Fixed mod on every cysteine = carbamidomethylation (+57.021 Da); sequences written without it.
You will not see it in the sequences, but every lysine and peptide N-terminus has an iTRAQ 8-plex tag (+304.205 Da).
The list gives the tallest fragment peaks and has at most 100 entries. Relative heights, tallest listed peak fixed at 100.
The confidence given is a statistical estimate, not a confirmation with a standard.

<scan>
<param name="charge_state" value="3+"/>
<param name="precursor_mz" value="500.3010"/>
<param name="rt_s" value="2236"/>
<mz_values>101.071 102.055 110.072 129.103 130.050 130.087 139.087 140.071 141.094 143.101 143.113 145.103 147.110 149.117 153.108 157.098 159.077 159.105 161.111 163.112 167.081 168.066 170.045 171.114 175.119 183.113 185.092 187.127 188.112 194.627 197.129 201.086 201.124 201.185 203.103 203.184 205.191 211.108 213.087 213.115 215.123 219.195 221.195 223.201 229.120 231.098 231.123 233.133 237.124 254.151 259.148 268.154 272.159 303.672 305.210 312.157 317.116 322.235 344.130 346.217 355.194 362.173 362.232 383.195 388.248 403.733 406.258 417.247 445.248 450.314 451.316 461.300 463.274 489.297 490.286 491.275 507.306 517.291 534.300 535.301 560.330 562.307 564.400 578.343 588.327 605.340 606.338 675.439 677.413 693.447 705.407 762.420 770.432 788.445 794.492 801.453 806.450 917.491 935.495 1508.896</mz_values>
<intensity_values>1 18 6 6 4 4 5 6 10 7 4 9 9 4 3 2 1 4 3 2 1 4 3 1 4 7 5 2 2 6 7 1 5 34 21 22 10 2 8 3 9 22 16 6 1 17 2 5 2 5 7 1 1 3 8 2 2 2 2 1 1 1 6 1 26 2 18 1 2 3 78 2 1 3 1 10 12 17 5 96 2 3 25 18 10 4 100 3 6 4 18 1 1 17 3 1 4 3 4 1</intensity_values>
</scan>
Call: TEAVTEIK
Reliability: very strong
Modifications: only the fixed ones
Chemical formula: C52[13C]14H115N15[15N]2O21
Mass error: -3.5 ppm
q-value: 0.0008
Neutral mass: 1497.881 Da
Assigned peaks:
606.34 → b3
535.30 → b2
451.32 → y1
564.40 → y2
203.10 → internal TE-CO
705.41 → b4
102.06 → immonium E
578.34 → a3
406.26 → b1
231.10 → internal TE
788.45 → b5-H2O
517.29 → b2-H2O
507.31 → a2
588.33 → b3-H2O
305.21 → intact tag
213.09 → internal TE-H2O
183.11 → internal VT-H2O
677.41 → a4
201.12 → internal VT
254.15 → internal AVT-H2O
806.45 → b5
693.45 → y3
935.50 → b6
675.44 → y3-H2O
794.49 → y4
917.49 → b6-H2O
272.16 → internal AVT
171.11 → internal AV
201.09 → internal EA

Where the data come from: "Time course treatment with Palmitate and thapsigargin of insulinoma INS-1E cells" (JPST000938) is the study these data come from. The sample was taken from Rattus rattus. Sample details: material: INS-1E insulinoma cells; strain: INS-1E. The proteins underwent trypsin digestion. The instrument in this experiment was LTQ Orbitrap Velos; ions were fragmented by HCD.